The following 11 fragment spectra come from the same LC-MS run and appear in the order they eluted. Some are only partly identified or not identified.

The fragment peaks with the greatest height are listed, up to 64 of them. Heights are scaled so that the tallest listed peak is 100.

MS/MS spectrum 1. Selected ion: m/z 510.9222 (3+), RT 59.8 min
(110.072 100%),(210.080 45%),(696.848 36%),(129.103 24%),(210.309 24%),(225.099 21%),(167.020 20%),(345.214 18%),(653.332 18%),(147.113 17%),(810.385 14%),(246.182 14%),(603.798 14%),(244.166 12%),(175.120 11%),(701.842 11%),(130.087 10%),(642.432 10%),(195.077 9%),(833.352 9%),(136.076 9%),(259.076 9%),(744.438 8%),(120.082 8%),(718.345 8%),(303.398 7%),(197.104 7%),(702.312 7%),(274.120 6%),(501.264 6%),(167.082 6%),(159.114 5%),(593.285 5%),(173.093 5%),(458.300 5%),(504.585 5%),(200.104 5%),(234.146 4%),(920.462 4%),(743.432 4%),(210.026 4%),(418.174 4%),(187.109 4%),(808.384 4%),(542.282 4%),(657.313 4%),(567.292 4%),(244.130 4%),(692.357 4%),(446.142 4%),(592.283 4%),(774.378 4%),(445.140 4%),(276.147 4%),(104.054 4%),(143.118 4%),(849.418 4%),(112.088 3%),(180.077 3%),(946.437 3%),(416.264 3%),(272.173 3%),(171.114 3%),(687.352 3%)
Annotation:
175.120: y1+
603.798: y11++
653.332: y12++
696.848: y13++
225.099: b2+
567.292: b6+
542.282: y5-NH3+
702.312: y6-NH3+
833.352: y7-NH3+
946.437: y8-NH3+
197.104: a2+
504.585: p-H2O+++
244.130: TAA internal
104.054: immonium M
110.072: immonium H
112.088: immonium R-NH3
Sequences that fit:
  HSVTAAIMC[Carbamidomethyl]GGNRR at M+1 (0.90)
Bonds covered: 5 of 13 | Organism: Drosophila melanogaster

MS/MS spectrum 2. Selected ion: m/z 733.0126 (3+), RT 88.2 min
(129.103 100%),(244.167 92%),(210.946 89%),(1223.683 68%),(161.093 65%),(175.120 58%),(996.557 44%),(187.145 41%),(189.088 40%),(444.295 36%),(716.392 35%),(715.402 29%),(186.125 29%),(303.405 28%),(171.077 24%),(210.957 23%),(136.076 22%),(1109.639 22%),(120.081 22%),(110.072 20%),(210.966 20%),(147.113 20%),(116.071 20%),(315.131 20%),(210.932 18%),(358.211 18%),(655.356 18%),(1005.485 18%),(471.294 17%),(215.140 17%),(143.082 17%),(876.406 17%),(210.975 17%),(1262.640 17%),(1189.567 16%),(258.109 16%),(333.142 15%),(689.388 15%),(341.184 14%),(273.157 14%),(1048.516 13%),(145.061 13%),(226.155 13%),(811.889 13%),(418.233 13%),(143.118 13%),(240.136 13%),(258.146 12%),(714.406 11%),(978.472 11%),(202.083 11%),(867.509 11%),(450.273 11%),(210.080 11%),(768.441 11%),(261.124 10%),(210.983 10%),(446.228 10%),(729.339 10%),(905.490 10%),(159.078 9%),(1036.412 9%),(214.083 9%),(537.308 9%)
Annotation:
450.273: y4+
537.308: y5+
1189.567: y11+
811.889: y15++
876.406: y16++
189.088: b2+
333.142: b4+
446.228: b5+
729.339: y14-H2O++
171.077: b2-H2O+
258.109: b3-H2O+
315.131: b4-H2O+
161.093: a2+
418.233: a5+
240.136: SGI-H2O internal
258.146: SGI internal
273.157: SGK internal
110.072: immonium H
120.081: immonium F
Sequences that fit:
  TSSGIEFNTAGHSNQESGKVF (0.90)
Bonds covered: 7 of 20 | Organism: Drosophila melanogaster

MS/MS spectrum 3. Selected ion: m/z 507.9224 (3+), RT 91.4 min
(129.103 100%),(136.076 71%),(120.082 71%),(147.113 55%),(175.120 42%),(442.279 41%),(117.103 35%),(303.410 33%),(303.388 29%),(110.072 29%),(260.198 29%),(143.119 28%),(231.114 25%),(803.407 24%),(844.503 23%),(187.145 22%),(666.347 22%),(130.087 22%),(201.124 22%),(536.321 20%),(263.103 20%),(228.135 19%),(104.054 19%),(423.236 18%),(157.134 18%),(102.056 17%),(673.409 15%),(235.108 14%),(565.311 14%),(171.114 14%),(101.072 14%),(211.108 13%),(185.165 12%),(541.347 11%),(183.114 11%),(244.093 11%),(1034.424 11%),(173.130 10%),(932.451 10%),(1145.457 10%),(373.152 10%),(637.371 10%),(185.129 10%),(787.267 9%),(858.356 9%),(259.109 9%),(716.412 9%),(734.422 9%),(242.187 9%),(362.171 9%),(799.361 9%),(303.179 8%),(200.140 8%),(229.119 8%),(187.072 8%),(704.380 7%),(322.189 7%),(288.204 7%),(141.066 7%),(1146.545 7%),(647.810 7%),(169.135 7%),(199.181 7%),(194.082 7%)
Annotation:
147.113: y1+
260.198: y2+
666.347: y5+
803.407: y6+
932.451: y7+
1146.545: y9+
228.135: b2+
129.103: y1-H2O+
130.087: y1-NH3+
242.187: y2-H2O+
211.108: b2-NH3+
200.140: a2+
362.171: FDV internal
101.072: immonium Q
102.056: immonium E
110.072: immonium H
120.082: immonium F
136.076: immonium Y
Sequences that fit:
  VQFDVEHYNELK at M+1 (0.99)
Bonds covered: 7 of 11 | Organism: Drosophila melanogaster

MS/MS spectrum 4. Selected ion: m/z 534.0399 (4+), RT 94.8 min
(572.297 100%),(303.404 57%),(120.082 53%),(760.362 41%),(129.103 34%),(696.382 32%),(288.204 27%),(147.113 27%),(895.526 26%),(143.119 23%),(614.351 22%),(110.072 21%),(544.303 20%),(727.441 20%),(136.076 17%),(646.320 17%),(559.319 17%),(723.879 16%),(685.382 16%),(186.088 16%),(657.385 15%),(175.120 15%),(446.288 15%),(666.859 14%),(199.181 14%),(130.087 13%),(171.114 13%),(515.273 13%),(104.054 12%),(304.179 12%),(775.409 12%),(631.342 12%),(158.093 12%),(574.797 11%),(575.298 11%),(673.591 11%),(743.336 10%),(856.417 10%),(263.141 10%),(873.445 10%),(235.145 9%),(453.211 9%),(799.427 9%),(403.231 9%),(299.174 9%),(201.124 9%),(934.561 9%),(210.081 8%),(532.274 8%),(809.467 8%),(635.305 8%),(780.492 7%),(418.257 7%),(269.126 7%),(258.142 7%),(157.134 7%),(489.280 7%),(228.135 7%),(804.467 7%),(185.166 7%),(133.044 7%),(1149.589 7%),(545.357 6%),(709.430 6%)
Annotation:
147.113: y1+
559.319: y5+
696.382: y6+
809.467: y7+
574.797: y10++
631.342: y11++
666.859: y12++
723.879: y13++
304.179: b2+
515.273: b4+
258.142: b4++
572.297: b5+
685.382: b6+
799.427: b7+
129.103: y1-H2O+
130.087: y1-NH3+
544.303: a5+
657.385: a6+
269.126: PNG internal
299.174: LNA internal
453.211: LSDH internal
110.072: immonium H
120.082: immonium F
575.298: y10++ isotope
Sequences that fit:
  RFPNGLNALSDHIHNQGLK at M+2 (0.99)
Bonds covered: 11 of 18 | Organism: Drosophila melanogaster

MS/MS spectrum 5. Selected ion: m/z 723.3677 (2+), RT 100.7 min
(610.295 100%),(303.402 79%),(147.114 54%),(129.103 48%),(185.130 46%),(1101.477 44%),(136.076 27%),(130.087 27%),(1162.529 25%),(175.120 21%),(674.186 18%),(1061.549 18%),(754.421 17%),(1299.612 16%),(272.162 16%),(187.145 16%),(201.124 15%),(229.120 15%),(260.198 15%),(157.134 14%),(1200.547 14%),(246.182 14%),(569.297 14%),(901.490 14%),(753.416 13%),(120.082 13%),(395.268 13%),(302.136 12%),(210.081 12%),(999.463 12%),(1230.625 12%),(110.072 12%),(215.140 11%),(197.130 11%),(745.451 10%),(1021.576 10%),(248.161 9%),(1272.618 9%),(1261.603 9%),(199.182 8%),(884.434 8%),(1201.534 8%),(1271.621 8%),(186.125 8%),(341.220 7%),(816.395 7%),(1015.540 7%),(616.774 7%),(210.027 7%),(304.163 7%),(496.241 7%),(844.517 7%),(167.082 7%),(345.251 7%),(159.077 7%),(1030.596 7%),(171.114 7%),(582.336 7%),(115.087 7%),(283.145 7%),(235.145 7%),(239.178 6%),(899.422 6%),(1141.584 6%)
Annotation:
147.114: y1+
246.182: y2+
345.251: y3+
569.297: y5+
884.434: y8+
999.463: y9+
1162.529: y10+
1261.603: y11+
185.130: b2+
1101.477: b10+
1200.547: b11+
1299.612: b12+
129.103: y1-H2O+
130.087: y1-NH3+
157.134: a2+
1271.621: a12+
136.076: immonium Y
1272.618: a12+ isotope
Sequences that fit:
  LAVYDSLDSDVVK, carrying a sodium ion in place of a proton (+21.982 Da) at an undetermined site (0.90)
Organism: Drosophila melanogaster

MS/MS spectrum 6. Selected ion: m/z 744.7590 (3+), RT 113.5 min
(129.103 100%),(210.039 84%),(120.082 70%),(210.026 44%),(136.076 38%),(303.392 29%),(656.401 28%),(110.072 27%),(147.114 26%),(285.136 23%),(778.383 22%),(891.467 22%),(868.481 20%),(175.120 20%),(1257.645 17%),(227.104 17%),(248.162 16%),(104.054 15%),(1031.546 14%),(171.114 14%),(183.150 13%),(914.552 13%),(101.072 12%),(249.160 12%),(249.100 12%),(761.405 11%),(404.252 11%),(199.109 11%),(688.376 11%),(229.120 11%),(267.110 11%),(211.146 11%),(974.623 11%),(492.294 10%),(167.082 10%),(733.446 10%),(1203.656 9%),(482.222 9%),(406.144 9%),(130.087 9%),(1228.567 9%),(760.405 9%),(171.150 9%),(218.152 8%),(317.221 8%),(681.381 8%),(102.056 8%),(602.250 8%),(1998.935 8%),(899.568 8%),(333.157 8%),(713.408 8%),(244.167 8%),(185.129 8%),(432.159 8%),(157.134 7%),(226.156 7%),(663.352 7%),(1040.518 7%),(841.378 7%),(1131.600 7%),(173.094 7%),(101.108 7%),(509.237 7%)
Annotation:
147.114: y1+
218.152: y2+
317.221: y3+
656.401: y6+
868.481: y8+
1031.546: y9+
1257.645: y11+
974.623: b9+
129.103: y1-H2O+
130.087: y1-NH3+
101.108: a1+
492.294: LHLQ internal
602.250: PEYPD internal
101.072: immonium Q
102.056: immonium E
110.072: immonium H
136.076: immonium Y
Sequences that fit:
  KLLGALHLQPEYPDPIEVAK at M+1 (0.90)
Bonds covered: 7 of 19 | Organism: Drosophila melanogaster

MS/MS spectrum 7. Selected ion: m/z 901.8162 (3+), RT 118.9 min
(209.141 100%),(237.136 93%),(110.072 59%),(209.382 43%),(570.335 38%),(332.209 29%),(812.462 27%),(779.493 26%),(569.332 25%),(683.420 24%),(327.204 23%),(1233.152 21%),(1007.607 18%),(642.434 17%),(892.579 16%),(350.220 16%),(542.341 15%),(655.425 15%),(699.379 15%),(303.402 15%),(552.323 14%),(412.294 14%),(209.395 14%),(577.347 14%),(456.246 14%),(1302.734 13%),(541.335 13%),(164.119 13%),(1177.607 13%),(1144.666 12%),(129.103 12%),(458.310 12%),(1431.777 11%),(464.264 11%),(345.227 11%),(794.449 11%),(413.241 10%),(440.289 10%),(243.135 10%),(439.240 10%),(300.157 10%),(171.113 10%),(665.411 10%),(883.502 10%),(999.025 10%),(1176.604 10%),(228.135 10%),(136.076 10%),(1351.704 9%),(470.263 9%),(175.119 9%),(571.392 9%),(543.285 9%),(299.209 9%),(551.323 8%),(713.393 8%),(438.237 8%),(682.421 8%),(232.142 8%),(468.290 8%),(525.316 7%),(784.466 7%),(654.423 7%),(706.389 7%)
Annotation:
175.119: y1+
232.142: y2+
345.227: y3+
458.310: y4+
571.392: y5+
642.434: y6+
779.493: y7+
892.579: y8+
1007.607: y9+
1144.666: y10+
1302.734: y12+
1431.777: y13+
1176.604: y21++
1233.152: y22++
237.136: b2+
350.220: b3+
464.264: b4+
577.347: b5+
706.389: b6+
332.209: b3-H2O+
438.237: b8-NH3++
209.141: a2+
171.113: LG internal
228.135: IN internal
243.135: LE internal
327.204: VIN internal
440.289: VINL internal
470.263: INLE internal
110.072: immonium H
136.076: immonium Y
Sequences that fit:
  HVINLESVNTYEGTHDIHALILGR at M+2 (0.99)
Bonds covered: 17 of 23 | Organism: Drosophila melanogaster

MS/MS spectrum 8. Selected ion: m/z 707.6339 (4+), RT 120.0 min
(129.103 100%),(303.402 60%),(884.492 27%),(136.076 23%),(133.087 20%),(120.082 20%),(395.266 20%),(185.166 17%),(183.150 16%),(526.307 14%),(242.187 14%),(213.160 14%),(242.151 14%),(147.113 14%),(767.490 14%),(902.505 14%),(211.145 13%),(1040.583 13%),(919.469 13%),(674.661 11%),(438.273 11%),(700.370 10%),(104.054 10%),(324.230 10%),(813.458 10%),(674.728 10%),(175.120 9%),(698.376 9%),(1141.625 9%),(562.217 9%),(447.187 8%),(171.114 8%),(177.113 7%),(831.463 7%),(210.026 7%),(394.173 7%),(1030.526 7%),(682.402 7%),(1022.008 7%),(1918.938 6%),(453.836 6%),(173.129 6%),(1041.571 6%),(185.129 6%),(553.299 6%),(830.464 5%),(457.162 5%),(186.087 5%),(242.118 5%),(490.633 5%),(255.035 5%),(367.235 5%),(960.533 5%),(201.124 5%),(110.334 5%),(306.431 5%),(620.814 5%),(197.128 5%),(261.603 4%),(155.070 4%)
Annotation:
147.113: y1+
438.273: y3+
553.299: y4+
700.370: y5+
813.458: y6+
884.492: y7+
1040.583: y9+
1141.625: y10+
1030.526: y20++
242.187: b2+
767.490: b7+
129.103: y1-H2O+
1022.008: y20-NH3++
324.230: PLI internal
395.266: PLIA internal
526.307: PLIAM internal
104.054: immonium M
120.082: immonium F
136.076: immonium Y
Sequences that fit:
  LKPLIAMPTTSGTGSETTGVAIFDYKK at M+1 (0.90)
Bonds covered: 10 of 26

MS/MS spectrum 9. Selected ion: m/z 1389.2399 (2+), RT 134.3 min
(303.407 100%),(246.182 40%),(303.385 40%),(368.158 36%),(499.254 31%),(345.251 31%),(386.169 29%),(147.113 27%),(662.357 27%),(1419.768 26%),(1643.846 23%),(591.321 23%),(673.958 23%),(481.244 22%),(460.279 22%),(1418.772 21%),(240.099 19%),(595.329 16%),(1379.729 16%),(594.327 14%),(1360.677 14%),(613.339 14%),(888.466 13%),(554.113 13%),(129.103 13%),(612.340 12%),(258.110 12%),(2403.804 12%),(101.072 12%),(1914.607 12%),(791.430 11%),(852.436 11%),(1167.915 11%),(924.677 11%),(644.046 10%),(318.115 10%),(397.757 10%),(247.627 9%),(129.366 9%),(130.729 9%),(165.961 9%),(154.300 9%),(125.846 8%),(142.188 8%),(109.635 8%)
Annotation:
147.113: y1+
246.182: y2+
345.251: y3+
460.279: y4+
591.321: y5+
662.357: y6+
258.110: b2+
386.169: b3+
499.254: b4+
612.340: b5+
129.103: y1-H2O+
240.099: b2-H2O+
368.158: b3-H2O+
481.244: b4-H2O+
594.327: b5-H2O+
318.115: AMD internal
101.072: immonium Q
595.329: b5-H2O+ isotope
613.339: b5+ isotope
Sequences that fit:
  EQQILQFFVQRPNENLQAMDVVK at M+3 (0.75)
  EQQILQ[Deamidated]FFVQRPNENLQAMDVVK at M+2 (0.05)
  something unlisted (0.20)
Deamidation and a 13C precursor both add about 1 Da.

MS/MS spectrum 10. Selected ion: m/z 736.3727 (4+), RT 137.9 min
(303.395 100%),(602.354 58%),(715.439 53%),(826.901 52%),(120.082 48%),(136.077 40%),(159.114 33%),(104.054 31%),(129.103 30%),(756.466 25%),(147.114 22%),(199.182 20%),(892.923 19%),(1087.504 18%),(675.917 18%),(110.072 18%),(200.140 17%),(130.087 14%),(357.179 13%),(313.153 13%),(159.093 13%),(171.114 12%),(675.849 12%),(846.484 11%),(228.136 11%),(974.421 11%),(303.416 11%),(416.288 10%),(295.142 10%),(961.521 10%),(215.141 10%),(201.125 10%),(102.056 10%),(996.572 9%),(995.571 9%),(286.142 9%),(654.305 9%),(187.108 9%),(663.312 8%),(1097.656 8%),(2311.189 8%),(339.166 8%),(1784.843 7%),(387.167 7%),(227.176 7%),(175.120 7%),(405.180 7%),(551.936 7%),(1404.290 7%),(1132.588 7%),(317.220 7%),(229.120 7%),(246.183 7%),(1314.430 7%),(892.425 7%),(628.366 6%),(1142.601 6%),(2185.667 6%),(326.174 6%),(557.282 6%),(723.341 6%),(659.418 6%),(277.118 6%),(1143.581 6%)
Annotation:
147.114: y1+
246.183: y2+
317.220: y3+
159.114: y3++
416.288: y4+
602.354: y6+
715.439: y7+
846.484: y8+
974.421: b7+
1087.504: b8+
663.312: b10++
826.901: b13++
892.425: b14++
129.103: y1-H2O+
130.087: y1-NH3+
654.305: b10-H2O++
171.114: LG internal
199.182: LI-CO internal
201.125: TV internal
227.176: LI internal
229.120: DL internal
286.142: GEV internal
295.142: PTN-H2O internal
313.153: PTN internal
357.179: GEVA internal
557.282: PTNML internal
102.056: immonium E
104.054: immonium M
110.072: immonium H
136.077: immonium Y
892.923: b14++ isotope
Sequences that fit:
  YREC[Carbamidomethyl]HDLIHTVLDMPTNMLGEVAVK at M+1 (0.90)
  YREC[Carbamidomethyl]HDLIHTVLDMPTN[Deamidated]MLGEVAVK (0.10)
Deamidation and a 13C precursor both add about 1 Da.
Bonds covered: 12 of 24

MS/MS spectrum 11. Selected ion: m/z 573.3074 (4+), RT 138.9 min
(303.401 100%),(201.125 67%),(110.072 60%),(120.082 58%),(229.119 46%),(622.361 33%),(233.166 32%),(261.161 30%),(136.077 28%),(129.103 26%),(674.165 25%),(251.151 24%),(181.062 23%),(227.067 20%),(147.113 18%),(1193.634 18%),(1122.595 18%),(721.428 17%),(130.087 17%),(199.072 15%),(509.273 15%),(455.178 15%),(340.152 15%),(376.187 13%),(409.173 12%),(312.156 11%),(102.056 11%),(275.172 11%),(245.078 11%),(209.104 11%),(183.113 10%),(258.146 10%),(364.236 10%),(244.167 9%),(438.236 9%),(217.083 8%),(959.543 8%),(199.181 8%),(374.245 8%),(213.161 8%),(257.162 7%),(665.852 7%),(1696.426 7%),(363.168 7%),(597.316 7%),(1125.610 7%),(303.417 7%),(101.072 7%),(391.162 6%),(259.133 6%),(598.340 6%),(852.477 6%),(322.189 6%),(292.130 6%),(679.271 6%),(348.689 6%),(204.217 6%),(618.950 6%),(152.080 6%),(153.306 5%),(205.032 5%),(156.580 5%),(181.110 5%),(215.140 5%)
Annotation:
147.113: y1+
275.172: y2+
438.236: y3+
509.273: y4+
622.361: y5+
721.428: y6+
959.543: y8+
1122.595: y9+
1193.634: y10+
597.316: y10++
665.852: y11++
852.477: y14++
245.078: b2+
129.103: y1-H2O+
130.087: y1-NH3+
257.162: y2-H2O+
258.146: y2-NH3+
227.067: b2-H2O+
340.152: b3-H2O+
455.178: b4-H2O+
102.056: a1+
217.083: a2+
181.110: HA-CO internal
201.125: DL-CO internal
209.104: HA internal
213.161: VL internal
229.119: DL internal
233.166: LF-CO internal
251.151: LH internal
261.161: LF internal
292.130: YQ internal
322.189: LHA internal
363.168: AYQ internal
364.236: ILH internal
374.245: LFI internal
376.187: DLF internal
101.072: immonium Q
110.072: immonium H
120.082: immonium F
136.077: immonium Y
Sequences that fit:
  EDLDLFILHAYTHVLAYQK at M+1 (0.99)
Bonds covered: 12 of 18 | Organism: Drosophila melanogaster

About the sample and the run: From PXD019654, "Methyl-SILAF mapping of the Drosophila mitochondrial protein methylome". The sample is from Drosophila melanogaster. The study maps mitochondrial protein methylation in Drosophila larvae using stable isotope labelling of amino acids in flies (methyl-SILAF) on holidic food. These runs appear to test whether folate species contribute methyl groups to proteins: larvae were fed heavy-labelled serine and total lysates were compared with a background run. Peptides were generated by digestion with trypsin. Fragmentation = HCD.